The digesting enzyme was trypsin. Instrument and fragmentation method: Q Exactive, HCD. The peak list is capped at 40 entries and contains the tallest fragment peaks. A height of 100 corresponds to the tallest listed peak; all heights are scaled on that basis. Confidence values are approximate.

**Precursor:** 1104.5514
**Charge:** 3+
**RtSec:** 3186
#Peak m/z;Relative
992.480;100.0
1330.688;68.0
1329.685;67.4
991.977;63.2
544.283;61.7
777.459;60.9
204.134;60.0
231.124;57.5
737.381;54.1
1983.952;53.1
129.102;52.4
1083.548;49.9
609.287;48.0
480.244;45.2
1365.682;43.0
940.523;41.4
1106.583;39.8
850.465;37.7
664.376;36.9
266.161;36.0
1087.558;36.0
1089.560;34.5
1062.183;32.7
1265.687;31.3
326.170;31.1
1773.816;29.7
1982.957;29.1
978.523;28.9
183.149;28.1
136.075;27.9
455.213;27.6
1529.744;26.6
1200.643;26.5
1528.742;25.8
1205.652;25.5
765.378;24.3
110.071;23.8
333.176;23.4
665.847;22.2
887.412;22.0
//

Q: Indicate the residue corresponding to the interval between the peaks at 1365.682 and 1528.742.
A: With a residue mass of 163.063, tyrosine (Y) matches the gap of 163.060.

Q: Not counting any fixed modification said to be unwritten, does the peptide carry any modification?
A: Yes, the peptide is modified: oxidation on M9 and carbamidomethylation on C17.

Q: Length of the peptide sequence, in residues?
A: The peptide is 27 residues long.

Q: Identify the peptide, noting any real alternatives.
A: KHGLEVIYM[Oxidation]IEPIDEYC[Carbamidomethyl]VQQLKEFEGK - 0.99

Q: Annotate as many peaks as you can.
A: y2 +GK at 204.134; y3 +E at 333.176; y4 +F at 480.244; y5 +E at 609.287; y6 +K at 737.381; y7 +L at 850.465; y8 +Q at 978.523; y9 +Q at 1106.583; y10 +V at 1205.652; y11 +C[Carbamidomethyl] at 1365.682; y12 +Y at 1528.742; y16 at 1982.957; y16++ at 991.977; b2 +KH at 266.161; b6 at 664.376; b7 +I at 777.459; b8 +Y at 940.523; b9 +M[Oxidation] at 1087.558; b9++ at 544.283; b10 +I at 1200.643; b11 +E at 1329.685; y1-H2O at 129.102; y9-NH3 at 1089.560; b11-CH4SO at 1265.687; int PID at 326.170; int EPID at 455.213; immonium H at 110.071; immonium Y at 136.075; y16++ M+1 at 992.480; b11 M+1 at 1330.688; y12 M+1 at 1529.744; y16 M+1 at 1983.952

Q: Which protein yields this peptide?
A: Heat shock protein HSP 90-alpha (HSP90AA1, P07900), residues 513 to 539.

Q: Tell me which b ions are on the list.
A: b2, b6, b7, b8, b9, b10 and b11.